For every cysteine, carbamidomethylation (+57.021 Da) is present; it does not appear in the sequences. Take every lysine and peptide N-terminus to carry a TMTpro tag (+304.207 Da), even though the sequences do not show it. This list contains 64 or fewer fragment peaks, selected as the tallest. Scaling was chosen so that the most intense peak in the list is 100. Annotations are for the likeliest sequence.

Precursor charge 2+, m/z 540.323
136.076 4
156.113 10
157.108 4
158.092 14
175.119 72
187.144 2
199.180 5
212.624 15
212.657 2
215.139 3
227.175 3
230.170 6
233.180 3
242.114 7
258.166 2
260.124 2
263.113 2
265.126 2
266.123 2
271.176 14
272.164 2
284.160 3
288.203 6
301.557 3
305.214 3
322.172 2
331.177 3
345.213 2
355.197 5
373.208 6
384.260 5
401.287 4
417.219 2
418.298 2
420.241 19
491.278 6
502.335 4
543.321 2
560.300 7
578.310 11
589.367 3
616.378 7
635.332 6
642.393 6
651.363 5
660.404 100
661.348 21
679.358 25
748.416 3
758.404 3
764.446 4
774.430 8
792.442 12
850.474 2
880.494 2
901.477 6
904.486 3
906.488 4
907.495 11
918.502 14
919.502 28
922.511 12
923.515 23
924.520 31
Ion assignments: 660.404 -> y6 | 175.119 -> y1 | 679.358 -> b4 | 661.348 -> b4-H2O | 420.241 -> b1 | 271.176 -> y2-NH3 | 158.092 -> y1-NH3 | 792.442 -> b5 | 578.310 -> b3 | 774.430 -> b5-H2O | 560.300 -> b3-H2O | 242.114 -> internal AST-H2O | 642.393 -> y6-H2O | 288.203 -> y2 | 491.278 -> b2 | 373.208 -> internal ASTL | 651.363 -> a4 | 384.260 -> y3-NH3 | 199.180 -> internal LI-CO | 764.446 -> a5 | 401.287 -> y3 | 502.335 -> y4 | 157.108 -> y1-H2O | 305.214 -> cleaved tag | 227.175 -> internal LI | 589.367 -> y5 | 215.139 -> internal TL | 187.144 -> internal TL-CO | 260.124 -> internal AST
Interpretation: DASTLIR (confidence 99%)
Modifications: only the fixed ones; Molecular formula: C40[13C]7H83N11[15N]2O15; Bonds covered: 6 of 6; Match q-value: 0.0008; Organism: Rattus norvegicus; Precursor neutral mass: 1078.631 Da; Residues whose order the peaks leave open: none

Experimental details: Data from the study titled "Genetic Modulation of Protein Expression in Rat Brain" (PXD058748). The origin of the sample is Rattus norvegicus. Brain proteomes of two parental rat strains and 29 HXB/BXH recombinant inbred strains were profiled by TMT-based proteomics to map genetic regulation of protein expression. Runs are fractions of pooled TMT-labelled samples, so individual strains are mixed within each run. Recorded for this sample: material: whole brain. Cleavage enzyme: trypsin. Tandem mass spectra were obtained on Orbitrap Fusion by means of HCD fragmentation.